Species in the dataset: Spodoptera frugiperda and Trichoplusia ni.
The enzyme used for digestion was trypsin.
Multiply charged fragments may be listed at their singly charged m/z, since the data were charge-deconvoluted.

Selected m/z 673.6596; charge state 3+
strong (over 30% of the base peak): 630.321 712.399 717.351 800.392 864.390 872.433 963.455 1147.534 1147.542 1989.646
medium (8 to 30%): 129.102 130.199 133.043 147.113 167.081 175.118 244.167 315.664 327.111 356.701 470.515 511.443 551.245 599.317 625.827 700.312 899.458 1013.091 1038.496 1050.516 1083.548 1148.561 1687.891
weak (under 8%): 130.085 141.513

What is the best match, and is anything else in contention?
1) KNELNLC[Carbamidomethyl]PSVM[Oxidation]SPETQR (confidence 99%)

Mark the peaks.
133.043 imm. C(cam)
175.118 y1
315.664 y5(2+)
356.701 b6(2+)
599.317 b5
630.321 y5
712.399 b6
717.351 y6
800.392 y7-64
864.390 y7
872.433 b7
899.458 y8-64
963.455 y8
1038.496 b9-18
1083.548 y10-64
1147.542 y10

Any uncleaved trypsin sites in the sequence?
No cut occurred after K1, so the count is 1.

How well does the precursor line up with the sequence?
The m/z calculates to 673.6593, so the error is +0.4 ppm.